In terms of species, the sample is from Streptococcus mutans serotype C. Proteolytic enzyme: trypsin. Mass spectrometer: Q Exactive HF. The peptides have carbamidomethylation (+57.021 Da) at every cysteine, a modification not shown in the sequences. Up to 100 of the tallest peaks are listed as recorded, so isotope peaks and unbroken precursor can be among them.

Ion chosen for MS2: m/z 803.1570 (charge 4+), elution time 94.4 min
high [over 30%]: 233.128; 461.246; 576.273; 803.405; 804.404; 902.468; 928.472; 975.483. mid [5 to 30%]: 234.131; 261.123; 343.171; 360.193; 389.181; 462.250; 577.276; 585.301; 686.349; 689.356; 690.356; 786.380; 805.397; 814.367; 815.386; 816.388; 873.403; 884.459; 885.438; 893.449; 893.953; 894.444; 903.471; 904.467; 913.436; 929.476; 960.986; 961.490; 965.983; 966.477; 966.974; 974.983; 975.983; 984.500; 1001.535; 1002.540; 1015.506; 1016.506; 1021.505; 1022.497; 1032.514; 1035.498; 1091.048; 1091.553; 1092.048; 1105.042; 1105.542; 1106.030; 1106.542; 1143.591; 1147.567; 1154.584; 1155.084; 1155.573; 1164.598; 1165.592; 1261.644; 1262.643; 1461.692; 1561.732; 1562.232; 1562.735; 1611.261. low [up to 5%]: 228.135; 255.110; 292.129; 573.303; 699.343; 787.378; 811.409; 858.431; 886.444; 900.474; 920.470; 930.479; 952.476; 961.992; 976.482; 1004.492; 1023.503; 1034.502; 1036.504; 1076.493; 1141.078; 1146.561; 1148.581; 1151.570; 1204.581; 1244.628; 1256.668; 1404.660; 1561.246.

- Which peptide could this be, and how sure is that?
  {"ARDLETEISKLQQESGYPYVVNIDTANR": "99%"}

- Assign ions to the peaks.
  228.14: internal-NI, 233.13: internal-YP-CO, 234.13: internal-YP-CO+i, 261.12: internal-YP, 343.17: b3, 360.19: y3, 461.25: y4, 462.25: y4+i, 573.30: internal-PYVVN, 576.27: y5, 577.28: y5+i, 585.30: b5, 686.35: b6, 689.36: y6, 690.36: y6+i, 786.38: y7-NH3, 787.38: y7-NH3+i, 815.39: b7, 816.39: b7+i, 884.46: y8-H2O, 885.44: y8-NH3, 886.44: y8-NH3+i, 893.45: b16^2, 893.95: b16^2+i, 900.47: a8, 902.47: y8, 903.47: y8+i, 904.47: y8+2i, 913.44: y16^2, 928.47: b8, 929.48: b8+i, 930.48: b8+2i, 965.98: b17-H2O^2, 966.48: b17-NH3^2, 966.97: b17-NH3^2+i, 974.98: b17^2, 975.48: b17^2+i, 975.98: b17^2+2i, 976.48: b17^2+3i, 984.50: y9-NH3, 1001.54: y9, 1002.54: y9+i, 1015.51: b9, 1016.51: b9+i, 1105.04: b19^2, 1105.54: b19^2+i, 1143.59: b10, 1147.57: y10-NH3, 1154.58: b20^2, 1155.08: b20^2+i, 1164.60: y10, 1165.59: y10+i, 1244.63: y11-NH3, 1256.67: b11, 1261.64: y11, 1262.64: y11+i

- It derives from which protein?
  Ribonucleoside-diphosphate reductase (nrdE, A0AAX1K5T3), residues 341 to 368.

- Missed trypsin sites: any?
  2 skipped, after R2 and K10.

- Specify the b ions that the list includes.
  b3, b5, b6, b7, b8, b9, b10, b11, b16, b17, b19 and b20.

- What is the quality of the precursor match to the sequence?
  That is an error of -0.4 ppm, since the calculated m/z is 803.1573.